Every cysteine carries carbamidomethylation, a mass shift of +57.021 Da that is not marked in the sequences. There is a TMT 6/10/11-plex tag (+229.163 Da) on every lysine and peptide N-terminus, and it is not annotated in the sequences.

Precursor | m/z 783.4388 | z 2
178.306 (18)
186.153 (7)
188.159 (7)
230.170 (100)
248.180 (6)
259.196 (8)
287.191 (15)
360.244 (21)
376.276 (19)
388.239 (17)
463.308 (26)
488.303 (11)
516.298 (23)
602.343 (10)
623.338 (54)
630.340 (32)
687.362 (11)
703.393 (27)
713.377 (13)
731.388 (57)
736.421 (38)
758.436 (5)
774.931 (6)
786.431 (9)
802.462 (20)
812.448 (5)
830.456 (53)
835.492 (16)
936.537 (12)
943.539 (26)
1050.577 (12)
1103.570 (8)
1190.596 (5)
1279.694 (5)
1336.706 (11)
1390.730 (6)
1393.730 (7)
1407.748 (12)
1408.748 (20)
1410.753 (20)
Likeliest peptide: GTQNTVICSK, probability 99%
PTMs: only the fixed ones
Molecular formula: C60[13C]8H118N16[15N]2O21S
Calculated mass: 1564.8649 Da
Intensity explained: 82%
Cleavages seen: 9 of 9
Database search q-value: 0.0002
Protein match: Epithelial cell adhesion molecule (Epcam, Q99JW5)
Residues: 52-61
Species: Mus musculus
Termini: one end was not made by the enzyme
Order not fixed by the main ion series: none
Peak labels:
376.276	y_1 +K
463.308	y_2 +S
623.338	y_3 +C
736.421	y_4 +I
835.492	y_5 +V
936.537	y_6 +T
1050.577	y_7 +N
1279.694	y_9 +TQ
287.191	b_1 +G
388.239	b_2 +T
516.298	b_3 +Q
630.340	b_4 +N
731.388	b_5 +T
830.456	b_6 +V
943.539	b_7 +I
1103.570	b_8 +C
1190.596	b_9 +S
713.377	b_5-H2O
812.448	b_6-H2O
259.196	a_1
360.244	a_2
488.303	a_3
602.343	a_4
703.393	a_5
802.462	a_6
774.931	parent-NH3++
230.170	whole tag

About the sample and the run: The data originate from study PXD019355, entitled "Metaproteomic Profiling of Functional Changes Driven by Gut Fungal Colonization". The specimen is from Mus musculus. The protease here was trypsin. The instrument was Orbitrap Fusion Lumos, and the fragmentation method was HCD.